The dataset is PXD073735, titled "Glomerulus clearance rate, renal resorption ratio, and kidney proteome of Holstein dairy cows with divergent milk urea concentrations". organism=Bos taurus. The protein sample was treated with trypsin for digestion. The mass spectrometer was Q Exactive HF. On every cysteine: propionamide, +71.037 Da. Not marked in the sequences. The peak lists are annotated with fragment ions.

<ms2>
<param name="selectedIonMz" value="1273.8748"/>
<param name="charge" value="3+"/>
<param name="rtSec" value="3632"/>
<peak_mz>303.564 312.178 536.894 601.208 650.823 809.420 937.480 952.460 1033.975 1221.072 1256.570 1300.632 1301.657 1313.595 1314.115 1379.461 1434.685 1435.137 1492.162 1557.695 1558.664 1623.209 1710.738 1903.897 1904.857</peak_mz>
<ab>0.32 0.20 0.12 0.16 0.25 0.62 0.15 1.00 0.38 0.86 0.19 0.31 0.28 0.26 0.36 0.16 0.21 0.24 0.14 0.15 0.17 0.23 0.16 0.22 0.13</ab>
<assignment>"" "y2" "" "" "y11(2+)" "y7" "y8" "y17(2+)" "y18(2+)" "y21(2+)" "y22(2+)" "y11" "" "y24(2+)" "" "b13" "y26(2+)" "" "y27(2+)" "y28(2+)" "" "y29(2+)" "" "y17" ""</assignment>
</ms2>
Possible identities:
#1 DGPMCMMDNQGGAPNYYPNSFSAPEHQPSALEHR, 0.90
PTMs: only the fixed ones
Molecular formula: C161H235N47O54S4
Error: +1.4 ppm
Bond coverage: 13 of 33
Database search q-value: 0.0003
Protein: Catalase (CAT, P00432)
Organism: Bos taurus
Precursor neutral mass: 3818.603 Da